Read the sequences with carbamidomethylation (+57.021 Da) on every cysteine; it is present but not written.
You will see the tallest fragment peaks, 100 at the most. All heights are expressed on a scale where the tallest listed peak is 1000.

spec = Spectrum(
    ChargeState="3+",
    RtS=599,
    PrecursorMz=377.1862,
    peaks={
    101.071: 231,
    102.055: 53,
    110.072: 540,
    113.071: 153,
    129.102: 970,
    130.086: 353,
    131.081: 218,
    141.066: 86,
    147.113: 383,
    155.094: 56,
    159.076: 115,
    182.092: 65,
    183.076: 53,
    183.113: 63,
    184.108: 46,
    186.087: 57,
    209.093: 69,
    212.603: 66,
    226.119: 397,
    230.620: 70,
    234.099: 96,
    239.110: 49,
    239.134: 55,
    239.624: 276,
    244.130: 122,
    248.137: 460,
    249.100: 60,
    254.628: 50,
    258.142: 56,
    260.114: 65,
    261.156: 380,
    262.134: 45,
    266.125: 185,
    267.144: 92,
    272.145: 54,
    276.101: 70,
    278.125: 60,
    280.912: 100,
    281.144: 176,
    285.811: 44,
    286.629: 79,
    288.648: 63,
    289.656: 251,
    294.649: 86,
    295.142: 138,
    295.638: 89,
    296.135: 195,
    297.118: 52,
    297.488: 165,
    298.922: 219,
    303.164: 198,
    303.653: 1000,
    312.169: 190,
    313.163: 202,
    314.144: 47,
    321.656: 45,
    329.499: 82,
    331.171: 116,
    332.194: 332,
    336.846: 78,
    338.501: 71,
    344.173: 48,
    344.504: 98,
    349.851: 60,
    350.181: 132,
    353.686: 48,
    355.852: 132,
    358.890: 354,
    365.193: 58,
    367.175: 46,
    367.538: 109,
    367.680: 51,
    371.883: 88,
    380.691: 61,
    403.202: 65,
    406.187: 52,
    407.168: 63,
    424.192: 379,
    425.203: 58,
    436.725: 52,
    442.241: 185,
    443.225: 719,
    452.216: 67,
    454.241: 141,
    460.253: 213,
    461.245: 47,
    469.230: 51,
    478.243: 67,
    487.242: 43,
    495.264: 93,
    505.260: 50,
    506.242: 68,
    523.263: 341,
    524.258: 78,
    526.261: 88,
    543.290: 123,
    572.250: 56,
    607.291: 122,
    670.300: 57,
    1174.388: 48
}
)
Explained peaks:
101.071	imm(Q)
110.072	imm(H)
129.102	y1-H2O
130.086	y1-NH3
131.081	y2 2+
141.066	b2-H2O
147.113	y1
159.076	b2
212.603	b4 2+
244.130	y2-NH3
261.156	y2
262.134	b5 2+
278.125	b3-H2O
295.638	y5-NH3 2+
296.135	b3
314.144	internal-QAN
332.194	y3
353.686	y6 2+
355.852	p-CH4SO 3+
365.193	internal-HQV
367.175	internal-THQ
406.187	b4-H2O
407.168	b4-NH3
424.192	b4
442.241	y4-H2O
443.225	y4-NH3
460.253	y4
495.264	a5
506.242	b5-NH3
523.263	b5
543.290	y5-CH4SO
607.291	y5
670.300	b6
Hits:
  GTHQVM(+15.99)QANK - 99%
Mods: oxidation on M6; Formula: C45H76N16O16S; Theoretical neutral mass: 1128.5346 Da; Bond coverage: 8 of 9; From protein: Low-density lipoprotein receptor-related protein 2 (Lrp2, A2ARV4); Protein's organism: Mus musculus; Observed mass: 1128.537 Da

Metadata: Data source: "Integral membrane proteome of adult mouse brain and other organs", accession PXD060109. Sample source (organism): Mus musculus. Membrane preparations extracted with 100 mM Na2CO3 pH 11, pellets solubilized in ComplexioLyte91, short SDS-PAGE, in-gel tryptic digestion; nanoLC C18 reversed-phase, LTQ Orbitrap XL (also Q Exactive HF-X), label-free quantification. The digestion used trypsin.